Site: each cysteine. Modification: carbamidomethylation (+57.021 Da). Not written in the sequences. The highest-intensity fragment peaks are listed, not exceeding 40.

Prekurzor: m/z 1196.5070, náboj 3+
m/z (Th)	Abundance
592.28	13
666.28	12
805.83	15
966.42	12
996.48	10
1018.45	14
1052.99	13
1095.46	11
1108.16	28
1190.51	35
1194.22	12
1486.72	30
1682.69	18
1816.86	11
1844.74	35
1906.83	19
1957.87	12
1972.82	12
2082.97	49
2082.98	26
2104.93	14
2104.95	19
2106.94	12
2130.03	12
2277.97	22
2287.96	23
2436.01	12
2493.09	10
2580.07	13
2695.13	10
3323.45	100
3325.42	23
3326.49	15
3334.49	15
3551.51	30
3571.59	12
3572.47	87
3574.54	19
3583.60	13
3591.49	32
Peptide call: TGAWSYNLDGSFQTSQYADNANTESESADGSTGR
Match confidence: good, 90%
Measured neutral mass: 3586.499 Da
Stretches of unproven order: T1-Y6, N7-L8, G10-S11, F12-S15, D19-A21, N22-T23, S25-A28, D29-R34
Explained peaks: 592.28 -> y6, 666.28 -> b6, 805.83 -> y16++, 966.42 -> y10, 1095.46 -> y11, 1190.51 -> precursor-H2O+++, 1844.74 -> y18, 1906.83 -> b17, 1972.82 -> y19, 2277.97 -> b21, 2436.01 -> y23, 2493.09 -> b23, 2580.07 -> y25, 2695.13 -> y26

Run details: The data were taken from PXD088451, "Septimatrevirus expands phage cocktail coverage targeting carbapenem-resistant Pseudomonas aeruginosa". Protein digestion was performed with trypsin. Instrument used: timsTOF HT.